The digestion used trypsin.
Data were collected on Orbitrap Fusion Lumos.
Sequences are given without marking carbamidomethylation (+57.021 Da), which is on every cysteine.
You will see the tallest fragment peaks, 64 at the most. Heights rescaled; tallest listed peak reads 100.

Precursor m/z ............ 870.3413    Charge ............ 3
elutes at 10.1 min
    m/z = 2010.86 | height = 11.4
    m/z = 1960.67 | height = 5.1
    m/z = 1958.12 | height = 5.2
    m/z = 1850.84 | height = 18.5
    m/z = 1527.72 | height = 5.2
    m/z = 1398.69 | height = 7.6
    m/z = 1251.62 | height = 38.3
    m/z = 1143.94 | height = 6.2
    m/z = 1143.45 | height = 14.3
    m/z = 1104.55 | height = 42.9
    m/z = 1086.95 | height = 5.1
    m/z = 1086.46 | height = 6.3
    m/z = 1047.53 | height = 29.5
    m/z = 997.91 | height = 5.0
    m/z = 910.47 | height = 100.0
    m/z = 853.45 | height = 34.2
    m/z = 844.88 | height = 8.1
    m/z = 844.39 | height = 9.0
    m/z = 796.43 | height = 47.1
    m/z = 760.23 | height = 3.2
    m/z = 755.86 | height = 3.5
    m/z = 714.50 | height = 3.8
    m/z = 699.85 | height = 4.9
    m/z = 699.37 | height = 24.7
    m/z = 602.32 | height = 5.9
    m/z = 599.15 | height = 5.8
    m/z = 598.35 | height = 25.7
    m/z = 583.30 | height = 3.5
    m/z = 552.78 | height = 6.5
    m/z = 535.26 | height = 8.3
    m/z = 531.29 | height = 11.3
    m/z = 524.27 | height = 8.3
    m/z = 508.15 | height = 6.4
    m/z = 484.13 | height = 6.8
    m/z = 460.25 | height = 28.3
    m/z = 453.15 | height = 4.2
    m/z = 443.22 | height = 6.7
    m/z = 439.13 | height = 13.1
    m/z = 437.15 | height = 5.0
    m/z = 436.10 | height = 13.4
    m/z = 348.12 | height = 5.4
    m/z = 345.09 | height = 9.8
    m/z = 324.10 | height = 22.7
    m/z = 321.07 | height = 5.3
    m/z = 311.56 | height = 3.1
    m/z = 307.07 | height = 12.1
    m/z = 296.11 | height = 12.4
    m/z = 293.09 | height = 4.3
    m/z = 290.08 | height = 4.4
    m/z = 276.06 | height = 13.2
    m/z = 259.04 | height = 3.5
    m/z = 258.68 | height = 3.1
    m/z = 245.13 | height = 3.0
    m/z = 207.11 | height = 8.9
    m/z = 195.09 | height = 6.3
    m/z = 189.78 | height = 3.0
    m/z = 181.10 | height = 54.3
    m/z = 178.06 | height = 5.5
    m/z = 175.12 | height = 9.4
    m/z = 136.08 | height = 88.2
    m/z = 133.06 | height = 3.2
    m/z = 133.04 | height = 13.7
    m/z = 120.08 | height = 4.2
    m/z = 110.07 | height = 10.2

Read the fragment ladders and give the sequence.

Given a precursor m/z of 870.3413 and a charge of 3+, the neutral mass equals 2608.002 Da.

y ions, from the C-terminus, starting at water plus a proton (19.018):
y1 175.12: +156.10 = R
y(n) 460.25: +285.13 = a gap, perhaps E + R, or V + W
y(n) 531.29: +71.04 = A
y(n) 602.32: +71.03 = A
y(n) 699.37: +97.05 = P
y(n) 796.43: +97.06 = P
y(n) 853.45: +57.02 = G
y(n) 910.47: +57.02 = G
y(n) 1047.53: +137.06 = H
y(n) 1104.55: +57.02 = G
y(n) 1251.62: +147.07 = F
y(n) 1398.69: +147.07 = F
y(n) 1527.72: +129.03 = E
y(n) 2010.86: +483.14 = a stretch that the mass alone does not identify
Spacing between the final y ion and MH+: 598.15 = a stretch that the mass alone does not identify

b-ion series, N-terminus onward, starting at 1.007 (a proton):
b2 324.10: +323.09 = a gap, perhaps C(+57.02) + Y
b3 439.13: +115.03 = D
b4 599.15: +160.02 = C(+57.02)

Reading, N- to C-terminus: [323.09]DC[483.14]EFFGHGGPPAA[285.13]R (unresolved stretches are given as masses).

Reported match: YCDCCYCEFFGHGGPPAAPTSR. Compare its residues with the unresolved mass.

The gap of 323.09 is YC(cam), calculated 323.094.
The gap of 483.14 is C(cam)YC(cam), calculated 483.125.
The gap of 285.13 is PTS, calculated 285.132.
The peptide's calculated mass is 2608.003 Da.

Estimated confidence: 0.99
Ion assignments:
m/z 910.47: y10
m/z 136.08: immonium Y
m/z 796.43: y8
m/z 1104.55: y12
m/z 1251.62: y13
m/z 853.45: y9
m/z 1047.53: y11
m/z 460.25: y4
m/z 699.37: y7
m/z 324.10: b2
m/z 1850.84: y17
m/z 1143.45: y20²⁺
m/z 133.04: immonium C(cam)
m/z 436.10: internal CDC
m/z 276.06: internal CD
m/z 439.13: b3
m/z 296.11: a2
m/z 2010.86: y18
m/z 531.29: y5
m/z 110.07: immonium H
m/z 175.12: y1
m/z 844.39: y16²⁺
m/z 524.27: y11²⁺
m/z 1398.69: y14
m/z 484.13: internal CCY
m/z 443.22: y4-NH3
m/z 552.78: y12²⁺
m/z 602.32: y6
m/z 599.15: b4
m/z 321.07: internal CC
m/z 1527.72: y15
m/z 437.15: internal CEF
m/z 699.85: y14²⁺
m/z 290.08: internal CE
m/z 120.08: immonium F
m/z 755.86: y15-NH3²⁺
m/z 245.13: y2-NH3